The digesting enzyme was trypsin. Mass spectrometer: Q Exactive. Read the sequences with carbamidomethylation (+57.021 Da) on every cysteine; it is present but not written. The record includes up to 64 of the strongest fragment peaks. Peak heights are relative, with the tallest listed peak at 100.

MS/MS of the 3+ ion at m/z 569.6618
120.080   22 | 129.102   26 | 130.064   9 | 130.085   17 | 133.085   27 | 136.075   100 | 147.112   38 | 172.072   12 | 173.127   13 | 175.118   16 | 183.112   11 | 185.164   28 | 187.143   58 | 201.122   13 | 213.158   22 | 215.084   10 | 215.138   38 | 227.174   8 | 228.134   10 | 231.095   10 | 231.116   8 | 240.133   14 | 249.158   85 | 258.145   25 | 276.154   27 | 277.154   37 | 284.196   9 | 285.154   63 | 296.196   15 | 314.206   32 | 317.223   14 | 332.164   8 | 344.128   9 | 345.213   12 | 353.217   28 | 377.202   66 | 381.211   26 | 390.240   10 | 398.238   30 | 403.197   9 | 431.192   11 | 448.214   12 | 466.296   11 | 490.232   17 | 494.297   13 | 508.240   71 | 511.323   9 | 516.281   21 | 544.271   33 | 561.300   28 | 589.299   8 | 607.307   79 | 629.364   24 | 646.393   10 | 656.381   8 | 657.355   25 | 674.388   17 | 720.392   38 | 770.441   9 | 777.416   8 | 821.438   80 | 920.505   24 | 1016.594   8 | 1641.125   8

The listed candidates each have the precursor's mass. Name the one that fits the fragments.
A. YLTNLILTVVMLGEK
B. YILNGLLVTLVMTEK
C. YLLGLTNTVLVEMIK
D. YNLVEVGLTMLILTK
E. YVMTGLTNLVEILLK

Select B (YILNGLLVTLVMTEK). Number of matched b and y ions: 3 for A, 12 for B, 3 for C, 1 for D and 2 for E.

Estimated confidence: near certain, 99%
Annotated peaks:
y1-H2O: 129.102
y1-NH3: 130.085
imm. Y: 136.075
y1: 147.112
internal NG: 172.072
internal VT-CO: 173.127
internal VT-H2O: 183.112
internal LV-CO: 185.164
internal TL-CO: 187.143
internal VT: 201.122
internal LV: 213.158
internal TL: 215.138
internal IL: 227.174
internal LN: 228.134
internal TE: 231.095
internal VM: 231.116
a2: 249.158
y2-H2O: 258.145
y2: 276.154
b2: 277.154
internal GLL: 284.196
internal LNG: 285.154
internal LVT-H2O: 296.196
internal LVT: 314.206
internal VMT: 332.164
y3: 377.202
b3: 390.240
internal ILNG: 398.238
y4-H2O: 490.232
y4: 508.240
b5-NH3: 544.271
b5: 561.300
y5-H2O: 589.299
y5: 607.307
a6: 646.393
b6-H2O: 656.381
b6-NH3: 657.355
b6: 674.388
y6: 720.392
b7-NH3: 770.441
y7: 821.438
y8: 920.505